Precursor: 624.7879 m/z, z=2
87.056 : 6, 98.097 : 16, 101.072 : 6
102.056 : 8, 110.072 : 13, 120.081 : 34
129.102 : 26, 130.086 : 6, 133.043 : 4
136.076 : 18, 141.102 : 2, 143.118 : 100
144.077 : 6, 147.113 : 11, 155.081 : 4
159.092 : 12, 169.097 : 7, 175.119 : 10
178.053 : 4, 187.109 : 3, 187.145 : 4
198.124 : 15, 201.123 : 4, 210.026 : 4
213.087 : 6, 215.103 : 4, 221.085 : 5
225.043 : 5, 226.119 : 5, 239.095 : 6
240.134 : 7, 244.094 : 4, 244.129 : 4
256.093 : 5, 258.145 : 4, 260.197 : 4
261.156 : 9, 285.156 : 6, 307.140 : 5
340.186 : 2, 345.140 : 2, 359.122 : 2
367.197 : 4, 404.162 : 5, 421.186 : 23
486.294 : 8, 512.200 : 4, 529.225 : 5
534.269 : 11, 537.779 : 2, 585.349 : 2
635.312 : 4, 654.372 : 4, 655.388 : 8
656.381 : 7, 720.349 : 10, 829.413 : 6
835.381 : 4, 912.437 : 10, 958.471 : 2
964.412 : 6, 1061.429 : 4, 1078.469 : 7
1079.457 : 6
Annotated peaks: 147.113 = y1 +K, 261.156 = y2 +N, 421.186 = y3 +C(+57.02), 534.269 = y4 +L, 720.349 = y5 +W, 835.381 = y6 +D, 964.412 = y7 +E, 1078.469 = y8 +N, 285.156 = b2 +(+57.02)-IN, 529.225 = b4 +ED, 129.102 = y1-H2O, 130.086 = y1-NH3, 244.129 = y2-NH3, 404.162 = y3-NH3, 1061.429 = y8-NH3, 512.200 = b4-NH3, 143.118 = a1, 244.094 = NE internal, 359.122 = NED internal, 87.056 = N immonium, 102.056 = E immonium, 133.043 = C(cam) immonium, 159.092 = W immonium
Proposed peptide: (+57.02)-INEDWLC(+57.02)NK
Certainty: 90%
Modifications: carbamidomethylation on the N-terminus and carbamidomethylation on C7; Molecular formula: C53H81N15O18S; Monoisotopic mass: 1247.5605 Da; Mass error: +0.6 ppm; Matched intensity: 50%; Cleavages seen: 8 of 8; Source protein: RNA-binding protein 10 (RBM10, P98175); Location: 213-221; Species: Homo sapiens; Precursor neutral mass: 1247.561 Da; Residues whose order the peaks leave open: none

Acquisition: Sampled organism(s): Homo sapiens. The peptides result from digestion with trypsin. Spectra were acquired by HCD fragmentation; the instrument was Q Exactive HF.